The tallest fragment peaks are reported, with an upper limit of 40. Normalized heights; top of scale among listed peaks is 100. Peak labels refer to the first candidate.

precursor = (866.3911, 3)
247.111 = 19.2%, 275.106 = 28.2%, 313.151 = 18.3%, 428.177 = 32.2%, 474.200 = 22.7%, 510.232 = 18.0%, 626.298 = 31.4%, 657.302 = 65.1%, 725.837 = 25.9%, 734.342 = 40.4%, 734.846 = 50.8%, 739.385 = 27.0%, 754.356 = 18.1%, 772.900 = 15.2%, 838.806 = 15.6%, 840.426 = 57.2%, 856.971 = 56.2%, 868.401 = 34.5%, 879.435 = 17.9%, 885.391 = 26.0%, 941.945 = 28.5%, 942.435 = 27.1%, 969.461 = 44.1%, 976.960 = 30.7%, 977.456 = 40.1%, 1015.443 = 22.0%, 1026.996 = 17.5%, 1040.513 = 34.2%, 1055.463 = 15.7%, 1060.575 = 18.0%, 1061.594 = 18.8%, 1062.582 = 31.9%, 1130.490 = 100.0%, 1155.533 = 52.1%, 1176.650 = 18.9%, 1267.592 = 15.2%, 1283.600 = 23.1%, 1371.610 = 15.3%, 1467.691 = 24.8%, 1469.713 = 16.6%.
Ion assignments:
m/z 626.298: y5+
m/z 739.385: y6+ +L
m/z 840.426: y7+ +T
m/z 969.461: y8+ +E
m/z 1040.513: y9+ +A
m/z 1155.533: y10+ +D
m/z 1283.600: y11+ +Q
m/z 1467.691: y13+ +PS
m/z 734.342: y13++
m/z 510.232: b5+
m/z 657.302: b6+ +F
m/z 754.356: b7+ +P
m/z 868.401: b8+ +N
m/z 1130.490: b10+ +FD
m/z 725.837: y13-NH3++
m/z 313.151: int PSQ
m/z 428.177: int DPSQ
m/z 474.200: int DFPN
m/z 734.846: y13++ isotope
Peptide: GSIHDFPNFDPSQDAETLYNAMK
Probability correct: 99%
Chemical formula: C114H165N29O39S | Monoisotopic mass: 2596.1540 Da | Order taken from the database: G1-D5, F9-D10, P11-S12, Y19-K23

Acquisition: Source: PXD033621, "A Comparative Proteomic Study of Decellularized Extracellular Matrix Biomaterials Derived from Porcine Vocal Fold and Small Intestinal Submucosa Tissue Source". Sample: Sus scrofa. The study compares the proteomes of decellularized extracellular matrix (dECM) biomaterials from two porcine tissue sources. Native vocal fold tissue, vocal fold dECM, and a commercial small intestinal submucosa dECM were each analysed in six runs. Cleavage enzyme: trypsin. Acquisition instrument: Orbitrap Fusion.